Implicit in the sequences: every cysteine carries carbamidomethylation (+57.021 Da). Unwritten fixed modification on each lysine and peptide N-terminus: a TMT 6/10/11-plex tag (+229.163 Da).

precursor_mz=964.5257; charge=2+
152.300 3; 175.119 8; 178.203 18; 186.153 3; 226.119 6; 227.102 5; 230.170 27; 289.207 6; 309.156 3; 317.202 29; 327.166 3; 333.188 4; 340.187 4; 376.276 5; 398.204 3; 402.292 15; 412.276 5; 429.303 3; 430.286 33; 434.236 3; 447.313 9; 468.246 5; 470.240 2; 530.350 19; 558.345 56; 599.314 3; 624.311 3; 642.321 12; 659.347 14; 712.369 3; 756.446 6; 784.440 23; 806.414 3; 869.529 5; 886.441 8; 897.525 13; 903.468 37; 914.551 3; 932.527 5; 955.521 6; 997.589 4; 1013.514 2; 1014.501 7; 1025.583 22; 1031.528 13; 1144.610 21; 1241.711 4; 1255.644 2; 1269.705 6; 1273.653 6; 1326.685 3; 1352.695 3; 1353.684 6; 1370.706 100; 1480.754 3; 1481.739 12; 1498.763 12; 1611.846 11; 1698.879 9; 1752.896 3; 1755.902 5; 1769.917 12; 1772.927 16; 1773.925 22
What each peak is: {"y1": 175.12, "int QP": 226.12, "int PE": 227.10, "cleaved tag": 230.17, "a1": 289.21, "int PQT-18": 309.16, "b1": 317.20, "int PQT": 327.17, "y3": 333.19, "int PEI": 340.19, "int PQTA": 398.20, "a2": 402.29, "b2-18": 412.28, "b2": 430.29, "y4": 434.24, "int LQPE": 468.25, "int QPFP": 470.24, "a3": 530.35, "b3": 558.35, "y6-17": 642.32, "y6": 659.35, "int PEIQPF": 712.37, "a5": 756.45, "b5": 784.44, "y7": 806.41, "a6": 869.53, "y8-17": 886.44, "b6": 897.53, "y8": 903.47, "precursor-18^2+": 955.52, "a7": 997.59, "y9-18": 1013.51, "y9-17": 1014.50, "b7": 1025.58, "y9": 1031.53, "y10": 1144.61, "a9": 1241.71, "y11-18": 1255.64, "b9": 1269.71, "y11": 1273.65, "y12-18": 1352.70, "y12-17": 1353.68, "y12": 1370.71, "y13-18": 1480.75, "y13-17": 1481.74, "y13": 1498.76, "y14": 1611.85}
Assignment: SLQPEIQPFPQTASR (very strong)
Chemical formula: C83[13C]4H139N22[15N]O26 | Calculated mass: 1927.0366 Da | Explained intensity: 83% | From protein: Histidine-rich glycoprotein (Hrg, Q9ESB3) | Location: 488-502 | Protein's organism: Mus musculus | Precursor neutral mass: 1927.037 Da

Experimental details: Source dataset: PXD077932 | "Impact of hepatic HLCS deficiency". The origin of the sample is Mus musculus. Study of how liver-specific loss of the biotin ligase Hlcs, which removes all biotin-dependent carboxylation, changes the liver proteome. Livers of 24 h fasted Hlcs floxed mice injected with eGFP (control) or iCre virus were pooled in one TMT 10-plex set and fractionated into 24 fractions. Sample details: run type: fraction series; material: liver; genotype: Hlcs floxed; time: 24 h fasted; tmt mix: eGFP-injected control and iCre-injected Hlcs liver knockout; fraction: 1. The digestion used trypsin. Fragment spectra were generated by HCD and measured on Orbitrap Fusion Lumos.